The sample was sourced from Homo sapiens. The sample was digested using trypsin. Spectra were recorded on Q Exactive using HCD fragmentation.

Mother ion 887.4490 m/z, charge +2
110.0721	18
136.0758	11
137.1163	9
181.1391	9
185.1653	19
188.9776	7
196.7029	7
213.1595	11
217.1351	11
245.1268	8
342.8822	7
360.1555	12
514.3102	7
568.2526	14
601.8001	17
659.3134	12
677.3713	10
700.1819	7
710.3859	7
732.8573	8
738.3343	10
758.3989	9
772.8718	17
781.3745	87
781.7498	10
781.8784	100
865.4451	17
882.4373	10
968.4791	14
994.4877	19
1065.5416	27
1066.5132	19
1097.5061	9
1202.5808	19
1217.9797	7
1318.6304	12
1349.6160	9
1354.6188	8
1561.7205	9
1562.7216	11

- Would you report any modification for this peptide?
  Yes, it bears a heavy SILAC label on R15.

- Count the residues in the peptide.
  It has 15 residues.

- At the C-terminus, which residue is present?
  Arginine (R)

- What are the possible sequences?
  LVPFDHAESTYGLYR(+6)
Conf.: very high

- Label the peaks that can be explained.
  {"181.1391": "y1+ +R(+6)", "514.3102": "y4+ +GLY", "677.3713": "y5+ +Y", "865.4451": "y7+ +ST", "994.4877": "y8+ +E", "1065.5416": "y9+ +A", "1202.5808": "y10+ +H", "601.8001": "y10++", "732.8573": "y12++ +FD", "1561.7205": "y13+ +P", "781.3745": "y13++", "213.1595": "b2+ +LV", "1097.5061": "b10+", "659.3134": "b12++ +YG", "772.8718": "y13-NH3++", "185.1653": "a2+", "217.1351": "int(PF-CO)", "245.1268": "int(PF)", "360.1555": "int(PFD)", "568.2526": "int(PFDHA)", "110.0721": "imm H", "136.0758": "imm Y", "781.8784": "y13++ isotope", "1562.7216": "y13+ isotope"}

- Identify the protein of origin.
  6-phosphogluconolactonase (PGLS, O95336), residues 82 to 96.

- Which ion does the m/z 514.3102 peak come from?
  You are looking at y4+ at m/z 514.3102, which corresponds to the last 4 residues (GLYR), charge 1+.

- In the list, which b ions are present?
  b2, b10 and b12.